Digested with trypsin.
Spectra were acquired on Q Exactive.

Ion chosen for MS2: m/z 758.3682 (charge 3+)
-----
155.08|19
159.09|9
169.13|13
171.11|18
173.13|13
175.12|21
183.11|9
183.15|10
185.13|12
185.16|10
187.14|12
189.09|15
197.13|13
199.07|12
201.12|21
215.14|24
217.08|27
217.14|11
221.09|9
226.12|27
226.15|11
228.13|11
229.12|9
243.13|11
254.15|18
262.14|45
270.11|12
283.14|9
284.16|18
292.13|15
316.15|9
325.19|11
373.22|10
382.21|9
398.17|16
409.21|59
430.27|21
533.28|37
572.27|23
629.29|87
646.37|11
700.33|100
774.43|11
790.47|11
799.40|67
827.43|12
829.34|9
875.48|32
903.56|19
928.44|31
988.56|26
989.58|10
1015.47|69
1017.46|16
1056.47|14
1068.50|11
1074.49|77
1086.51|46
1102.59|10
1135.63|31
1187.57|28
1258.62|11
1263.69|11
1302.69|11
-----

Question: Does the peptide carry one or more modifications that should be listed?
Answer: No reportable modification.

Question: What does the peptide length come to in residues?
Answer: It has 22 residues.

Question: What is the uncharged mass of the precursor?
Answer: 2272.083 Da. Working: subtract the proton mass 1.00728 from the m/z, then multiply by 3.

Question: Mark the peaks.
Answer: int. GL (171.11), int. LS-CO (173.13), int. LS-H2O (183.11), int. LA (185.13), int. ST (189.09), int. SE-H2O (199.07), int. LS (201.12), int. SE (217.08), int. GY (221.09), int. PQ (226.12), int. VAG (228.13), int. EV (229.12), y(2) (262.14), int. PQG (283.14), int. AGY (292.13), int. SEV (316.15), int. PQGD (398.17), y(3) (409.21), b(4) (430.27), y(4) (572.27), y(5) (629.29), y(6) (700.33), y(7) (799.40), b(8) (827.43), y(8) (928.44), y(9) (1015.47), b(10) (1017.46), b(11)-H2O (1056.47), y(10)-H2O (1068.50), b(11) (1074.49), y(10) (1086.51), b(12) (1187.57), b(13) (1258.62)

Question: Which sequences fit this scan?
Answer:
#1 KLSTPQGDCSGLASEVAGYFDK | high

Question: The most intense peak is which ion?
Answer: m/z 700.33 is y(6): the last 6 residues (AGYFDK), charge 1+.